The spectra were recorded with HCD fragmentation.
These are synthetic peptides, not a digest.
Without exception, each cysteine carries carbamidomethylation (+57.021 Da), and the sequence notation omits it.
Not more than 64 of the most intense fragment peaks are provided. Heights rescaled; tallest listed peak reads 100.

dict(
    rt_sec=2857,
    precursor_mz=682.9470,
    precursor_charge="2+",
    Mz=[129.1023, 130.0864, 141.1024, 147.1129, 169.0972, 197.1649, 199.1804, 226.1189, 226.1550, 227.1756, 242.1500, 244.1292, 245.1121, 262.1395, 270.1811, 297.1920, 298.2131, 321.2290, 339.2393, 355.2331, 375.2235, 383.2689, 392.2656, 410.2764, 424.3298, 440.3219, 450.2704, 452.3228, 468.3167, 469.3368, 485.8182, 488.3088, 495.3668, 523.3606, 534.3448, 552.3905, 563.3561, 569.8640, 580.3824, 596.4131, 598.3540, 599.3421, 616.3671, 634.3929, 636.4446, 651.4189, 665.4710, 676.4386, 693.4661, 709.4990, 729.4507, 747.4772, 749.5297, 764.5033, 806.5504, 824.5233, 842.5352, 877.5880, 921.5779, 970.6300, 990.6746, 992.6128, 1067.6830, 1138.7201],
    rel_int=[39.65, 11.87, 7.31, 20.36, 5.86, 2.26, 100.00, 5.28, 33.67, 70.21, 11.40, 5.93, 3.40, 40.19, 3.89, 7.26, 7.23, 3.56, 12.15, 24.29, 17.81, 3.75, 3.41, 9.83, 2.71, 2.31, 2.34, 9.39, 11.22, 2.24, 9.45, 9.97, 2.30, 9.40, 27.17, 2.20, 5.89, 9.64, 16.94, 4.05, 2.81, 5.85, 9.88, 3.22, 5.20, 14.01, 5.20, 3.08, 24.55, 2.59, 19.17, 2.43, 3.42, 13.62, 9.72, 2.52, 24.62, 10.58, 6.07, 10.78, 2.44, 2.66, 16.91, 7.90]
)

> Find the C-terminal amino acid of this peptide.
Lysine, i.e. K.

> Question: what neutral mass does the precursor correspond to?
Computed: 1363.879 Da. Method: (m/z − 1.00728) × 2.

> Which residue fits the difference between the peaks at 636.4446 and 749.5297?
The residue mass of leucine or isoleucine (L/I) is 113.0841, which matches the gap of 113.0851.

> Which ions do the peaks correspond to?
147.1129 (y1 +K), 262.1395 (y2 +D), 375.2235 (y3 +I), 488.3088 (y4 +I), 616.3671 (y5 +Q), 729.4507 (y6 +L), 842.5352 (y7 +L), 970.6300 (y8 +K), 485.8182 (y8^2), 1067.6830 (y9 +P), 534.3448 (y9^2), 1138.7201 (y10 +A), 569.8640 (y10^2), 227.1756 (b2 +LI), 298.2131 (b3 +A), 523.3606 (b5 +PK), 636.4446 (b6 +L), 749.5297 (b7 +L), 877.5880 (b8 +Q), 990.6746 (b9 +I), 129.1023 (y1-18), 130.0864 (y1-17), 244.1292 (y2-18), 245.1121 (y2-17), 598.3540 (y5-18), 599.3421 (y5-17), 824.5233 (y7-18), 199.1804 (a2), 495.3668 (a5), 141.1024 (int(AP-28)), 169.0972 (int(AP)), 226.1550 (int(PK)), 242.1500 (int(LQ)), 297.1920 (int(APK)), 339.2393 (int(PKL)), 355.2331 (int(LLQ)), 410.2764 (int(IAPK)), 452.3228 (int(PKLL)), 468.3167 (int(LLQI)), 580.3824 (int(PKLLQ)), 693.4661 (int(PKLLQI))

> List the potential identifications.
LIAPKLLQIIDK (0.99)

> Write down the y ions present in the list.
y1, y2, y3, y4, y5, y6, y7, y8, y9 and y10.

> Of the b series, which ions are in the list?
b2, b3, b5, b6, b7, b8 and b9.

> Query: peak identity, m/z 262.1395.
At m/z 262.1395 the ion is y2, which denotes the last 2 residues (DK), charge 1+.